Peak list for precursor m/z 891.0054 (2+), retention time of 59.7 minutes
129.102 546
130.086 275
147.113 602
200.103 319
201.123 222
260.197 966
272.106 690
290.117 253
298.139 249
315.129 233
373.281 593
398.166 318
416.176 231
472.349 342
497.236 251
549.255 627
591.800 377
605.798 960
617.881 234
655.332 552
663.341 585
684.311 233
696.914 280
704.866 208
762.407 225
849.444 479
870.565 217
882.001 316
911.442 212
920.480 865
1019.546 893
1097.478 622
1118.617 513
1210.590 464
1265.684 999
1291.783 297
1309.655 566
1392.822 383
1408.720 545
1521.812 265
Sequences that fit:
1. GTMVTGHNIADIVVILK: high
Formula: C79H137N21O23S
Monoisotopic mass: 1779.9917 Da
Error: +2.6 ppm
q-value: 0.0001
Source protein: DZF domain-containing protein (PSYICH_LOCUS2487, A0A9P0G872)
Protein positions: 113-129
Neutral mass: 1779.996 Da
Order taken from the database: G1-M3, N8-I9, A10-D11
Matched peaks: {"y1": 147.113, "y2": 260.197, "y3": 373.281, "y4": 472.349, "y8": 870.565, "y11^2": 617.881, "y12": 1291.783, "y13": 1392.822, "y13^2": 696.914, "b3": 290.117, "b7": 684.311, "b9": 911.442, "b11^2": 549.255, "b12": 1210.590, "b12^2": 605.798, "b13": 1309.655, "b13^2": 655.332, "b14": 1408.720, "b14^2": 704.866, "b15": 1521.812, "y1-H2O": 129.102, "y1-NH3": 130.086, "b3-H2O": 272.106, "precursor-H2O^2": 882.001, "VT internal": 201.123}

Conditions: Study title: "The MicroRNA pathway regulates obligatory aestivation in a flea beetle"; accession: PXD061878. Sample from Psylliodes chrysocephalus. Sample details: material: whole body, adult females (pool of 4). Digestion was done with trypsin. Instrument: Q Exactive; fragmentation: HCD.